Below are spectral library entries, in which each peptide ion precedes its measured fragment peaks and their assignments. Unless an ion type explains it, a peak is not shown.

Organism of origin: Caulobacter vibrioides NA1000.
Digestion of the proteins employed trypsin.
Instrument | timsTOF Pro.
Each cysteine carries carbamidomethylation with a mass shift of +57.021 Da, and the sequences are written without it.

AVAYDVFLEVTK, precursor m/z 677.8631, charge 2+
242.15	8	b3
247.15	10	int VF
248.16	12	y2
261.16	11	int FL
279.10	12	int YD
347.23	14	y3
350.13	15	int AYD
362.17	10	int DVF
476.28	22	y4
520.24	30	b5
557.30	9	y9++
589.36	60	y5
591.31	8	a6
619.31	12	b6
736.43	64	y6
835.49	40	y7
933.49	9	y8-NH3
950.53	100	y8
1113.58	39	y9
1184.62	61	y10
Probability correct: 99%